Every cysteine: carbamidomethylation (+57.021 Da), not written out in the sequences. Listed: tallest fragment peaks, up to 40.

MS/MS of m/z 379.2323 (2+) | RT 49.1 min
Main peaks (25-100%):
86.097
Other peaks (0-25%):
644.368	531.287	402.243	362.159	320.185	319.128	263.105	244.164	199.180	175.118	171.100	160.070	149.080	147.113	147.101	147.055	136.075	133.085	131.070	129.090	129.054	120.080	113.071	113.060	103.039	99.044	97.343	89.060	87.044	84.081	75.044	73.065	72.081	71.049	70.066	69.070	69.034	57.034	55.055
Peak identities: 72.081 is imm V | 86.097 is imm L/I | 175.118 is y1 | 199.180 is a2 | 402.243 is y4 | 531.287 is y5 | 644.368 is y6
Assignment: LLEGVAR
How sure: 55%
Other contenders: ILEAVGR (40%)
The fragments do not clearly separate these candidates.

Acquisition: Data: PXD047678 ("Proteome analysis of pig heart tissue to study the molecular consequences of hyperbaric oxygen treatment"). The sample is from Sus scrofa domesticus. Experimental condition: material: heart tissue (left ventricle); treatment: control (normobaric ventilation); extract: Triton X-100 insoluble pellet (myofilaments). The protease here was trypsin. Run on Q Exactive, fragmented with HCD.